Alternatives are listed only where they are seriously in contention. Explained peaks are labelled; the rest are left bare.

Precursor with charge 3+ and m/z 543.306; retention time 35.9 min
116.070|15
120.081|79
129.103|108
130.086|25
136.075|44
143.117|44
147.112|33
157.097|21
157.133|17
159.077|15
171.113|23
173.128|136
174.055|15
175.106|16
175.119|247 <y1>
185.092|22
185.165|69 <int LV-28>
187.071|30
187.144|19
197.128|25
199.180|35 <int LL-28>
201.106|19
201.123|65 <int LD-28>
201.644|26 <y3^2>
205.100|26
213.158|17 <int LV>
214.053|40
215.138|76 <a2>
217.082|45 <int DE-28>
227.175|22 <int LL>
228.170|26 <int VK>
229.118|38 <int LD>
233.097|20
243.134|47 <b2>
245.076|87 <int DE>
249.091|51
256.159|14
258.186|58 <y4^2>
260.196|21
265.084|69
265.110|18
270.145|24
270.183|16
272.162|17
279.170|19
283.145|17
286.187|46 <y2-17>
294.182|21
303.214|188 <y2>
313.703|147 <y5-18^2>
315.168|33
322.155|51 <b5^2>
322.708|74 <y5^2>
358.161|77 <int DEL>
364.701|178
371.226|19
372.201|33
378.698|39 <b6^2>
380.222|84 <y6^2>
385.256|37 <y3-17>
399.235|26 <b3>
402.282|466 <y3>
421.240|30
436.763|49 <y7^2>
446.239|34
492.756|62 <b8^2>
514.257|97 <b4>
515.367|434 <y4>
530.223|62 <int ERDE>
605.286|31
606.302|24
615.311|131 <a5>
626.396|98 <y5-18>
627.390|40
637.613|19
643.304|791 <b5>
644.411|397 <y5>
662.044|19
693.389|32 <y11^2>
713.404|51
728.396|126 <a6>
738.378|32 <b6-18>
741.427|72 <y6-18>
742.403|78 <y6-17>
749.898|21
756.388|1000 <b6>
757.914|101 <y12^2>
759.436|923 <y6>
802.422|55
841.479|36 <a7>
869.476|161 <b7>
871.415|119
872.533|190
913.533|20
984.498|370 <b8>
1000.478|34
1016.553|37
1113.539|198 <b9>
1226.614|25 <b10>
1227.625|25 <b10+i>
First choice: IERDELLDELVKR
ID confidence: very high, 99%
Alternatives: none close
Molecular formula: C70H122N20O24
Share of listed intensity explained: 78%
Protein's organism: Pseudoramibacter alactolyticus
Neutral mass: 1626.896 Da
Residues whose order the peaks leave open: none

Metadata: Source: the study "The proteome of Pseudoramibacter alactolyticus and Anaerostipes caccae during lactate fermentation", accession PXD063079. Species in the dataset: Anaerostipes caccae and Pseudoramibacter alactolyticus. Sample details: material: cells; time: mid-exponential phase. The protein sample was treated with trypsin for digestion. These are HCD spectra acquired on Q Exactive.